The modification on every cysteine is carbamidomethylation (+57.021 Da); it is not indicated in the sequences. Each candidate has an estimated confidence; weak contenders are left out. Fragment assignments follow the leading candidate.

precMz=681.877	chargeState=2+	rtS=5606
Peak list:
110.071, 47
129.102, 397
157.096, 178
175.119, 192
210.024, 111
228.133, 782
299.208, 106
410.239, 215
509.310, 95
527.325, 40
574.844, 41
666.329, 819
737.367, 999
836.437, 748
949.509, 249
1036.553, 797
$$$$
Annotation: 175.119 [y1 +R] | 666.329 [y6] | 737.367 [y7 +A] | 836.437 [y8 +V] | 949.509 [y9 +L] | 1036.553 [y10 +S] | 157.096 [b2 +GV] | 228.133 [b3 +A] | 509.310 [b6-H2O] | 129.102 [a2] | 110.071 [imm H]
Possible identities:
  GVAVSLVAPAEGHR 99%
Mods: none
Chemical formula: C59H99N19O18
Theoretical neutral mass: 1361.7415 Da
Intensity explained: 91%
Bond coverage: 8 of 13
Taxon: Pseudomonas putida
Precursor neutral mass: 1361.739 Da
Order taken from the database: G1-V2, P9-H13

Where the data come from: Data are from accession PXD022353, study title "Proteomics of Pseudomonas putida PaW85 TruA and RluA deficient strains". Source organism: Pseudomonas putida KT2440. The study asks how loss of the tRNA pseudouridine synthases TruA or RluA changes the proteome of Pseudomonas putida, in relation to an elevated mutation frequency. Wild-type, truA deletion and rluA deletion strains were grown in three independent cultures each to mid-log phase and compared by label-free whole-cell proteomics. The protease used was trypsin. Run on LTQ Orbitrap XL.